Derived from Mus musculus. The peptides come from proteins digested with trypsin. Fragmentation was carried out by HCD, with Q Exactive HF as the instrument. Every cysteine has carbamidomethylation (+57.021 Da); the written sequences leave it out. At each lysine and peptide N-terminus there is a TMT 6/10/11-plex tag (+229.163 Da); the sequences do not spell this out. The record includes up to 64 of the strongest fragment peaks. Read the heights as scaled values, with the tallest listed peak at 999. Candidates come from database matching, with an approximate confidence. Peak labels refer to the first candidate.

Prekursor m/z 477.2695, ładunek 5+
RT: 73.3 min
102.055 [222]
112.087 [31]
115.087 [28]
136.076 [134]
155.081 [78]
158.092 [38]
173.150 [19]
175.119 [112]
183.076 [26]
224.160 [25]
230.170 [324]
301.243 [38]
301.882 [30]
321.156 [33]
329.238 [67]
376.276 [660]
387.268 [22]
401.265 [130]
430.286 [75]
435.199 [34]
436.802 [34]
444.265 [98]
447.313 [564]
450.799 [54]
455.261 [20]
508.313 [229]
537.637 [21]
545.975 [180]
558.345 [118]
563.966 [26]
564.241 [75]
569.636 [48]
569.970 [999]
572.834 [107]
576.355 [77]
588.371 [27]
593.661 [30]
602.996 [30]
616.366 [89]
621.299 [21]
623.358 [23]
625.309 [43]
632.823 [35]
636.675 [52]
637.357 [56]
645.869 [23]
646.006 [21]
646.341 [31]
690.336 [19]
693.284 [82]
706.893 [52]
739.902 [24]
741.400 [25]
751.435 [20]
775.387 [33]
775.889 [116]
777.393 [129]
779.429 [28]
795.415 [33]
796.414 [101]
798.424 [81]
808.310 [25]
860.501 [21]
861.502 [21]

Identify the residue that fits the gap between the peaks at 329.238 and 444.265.
Peak-to-peak difference 115.027; matches aspartate (D), residue mass 115.027.

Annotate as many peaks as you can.
immonium E (102.055); immonium R-NH3 (112.087); immonium Y (136.076); y2(2+) (224.160); tag ion (230.170); a1 (301.243); b1 (329.238); y1 (376.276); b3(2+) (401.265); y2-NH3 (430.286); internal-RYD (435.199); b2 (444.265); y2 (447.313); b4(2+) (450.799); b5(2+) (508.313); y3-H2O (558.345); internal-ERYD (564.241); b10(3+) (569.970); b6(2+) (572.834); y3 (576.355); b11(3+) (602.996); b7(2+) (637.357); b12(3+) (646.006); b12(3+) 13C (646.341); b8-NH3(2+) (706.893)

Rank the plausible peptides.
VDKVDEERYDVEAK [0.99]

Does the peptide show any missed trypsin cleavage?
2: after K3 and R8.

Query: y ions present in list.
y1, y2 and y3.

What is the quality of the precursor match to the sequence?
Computed m/z 477.2682, giving +2.7 ppm error.

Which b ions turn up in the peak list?
b1, b2, b3, b4, b5, b6, b7, b10, b11 and b12.